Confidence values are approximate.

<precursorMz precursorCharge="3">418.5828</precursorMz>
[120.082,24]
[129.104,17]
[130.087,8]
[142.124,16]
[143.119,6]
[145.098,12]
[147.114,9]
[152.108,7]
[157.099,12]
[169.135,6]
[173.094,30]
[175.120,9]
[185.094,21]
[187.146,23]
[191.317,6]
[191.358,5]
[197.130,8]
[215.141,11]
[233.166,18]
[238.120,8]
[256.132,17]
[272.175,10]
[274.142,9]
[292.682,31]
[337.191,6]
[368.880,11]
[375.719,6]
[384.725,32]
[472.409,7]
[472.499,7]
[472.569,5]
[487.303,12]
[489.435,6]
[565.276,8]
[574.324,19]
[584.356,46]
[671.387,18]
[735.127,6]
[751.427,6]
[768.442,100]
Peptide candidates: {"LTTAVPSPSKPR": 0.99}
Formula: C55H96N16O17
Precursor mass error: +10.1 ppm
Intensity explained: 66%
Bonds covered: 7 of 11
Protein match: Structure-specific endonuclease subunit SLX4 (SLX4, Q8IY92)
Location: 193-204
Taxon: Homo sapiens
Annotated peaks:
145.098 TA-CO internal
157.099 PS-CO internal
173.094 TA internal
175.120 y1
185.094 PS internal
187.146 a2
197.130 b2-H2O
215.141 b2
256.132 TTA-H2O internal
272.175 y2
274.142 TTA internal
292.682 y5++
375.719 y7-H2O++
384.725 y7++
487.303 y4
584.356 y5
671.387 y6
768.442 y7

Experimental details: The material is from Homo sapiens. Sample details: strain: HEK293T; material: cells; treatment: mitomycin C; dose: 100 ng/ml; time: 24 h; extract: tandem affinity purification (streptavidin and S-protein beads). Proteolytic enzyme: trypsin. Mass spectrometer Q Exactive, fragmentation HCD.